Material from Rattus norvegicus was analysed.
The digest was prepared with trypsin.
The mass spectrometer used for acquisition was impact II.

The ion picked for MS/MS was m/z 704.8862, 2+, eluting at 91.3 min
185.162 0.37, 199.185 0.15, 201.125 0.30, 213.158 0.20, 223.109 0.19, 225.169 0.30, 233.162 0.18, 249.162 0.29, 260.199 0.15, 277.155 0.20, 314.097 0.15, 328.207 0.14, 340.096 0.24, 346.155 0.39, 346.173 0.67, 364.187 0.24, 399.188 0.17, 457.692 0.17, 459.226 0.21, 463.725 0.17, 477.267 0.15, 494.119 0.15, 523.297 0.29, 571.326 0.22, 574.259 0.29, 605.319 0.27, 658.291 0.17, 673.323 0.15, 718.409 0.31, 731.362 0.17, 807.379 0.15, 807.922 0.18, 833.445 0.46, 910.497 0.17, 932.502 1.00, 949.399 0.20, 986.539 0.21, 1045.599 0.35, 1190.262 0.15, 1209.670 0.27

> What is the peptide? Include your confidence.
ISYLVDLDMVLK (prob. 99%)

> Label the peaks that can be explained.
932.502 y8 | 346.173 b3-18 | 833.445 y7 | 1045.599 y9 | 718.409 y6 | 201.125 b2 | 523.297 y9^2 | 364.187 b3 | 459.226 int. LDMV | 477.267 b4 | 260.199 y2

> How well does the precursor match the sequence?
Referenced to the computed m/z of 704.8914, the error is -7.4 ppm.

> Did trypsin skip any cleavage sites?
It has none.

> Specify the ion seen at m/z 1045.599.
m/z 1045.599 is assigned as y9, that is, the last 9 residues (LVDLDMVLK), charge 1+.

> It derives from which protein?
Aldehyde dehydrogenase, mitochondrial (Aldh2, P11884), residues 135 to 146.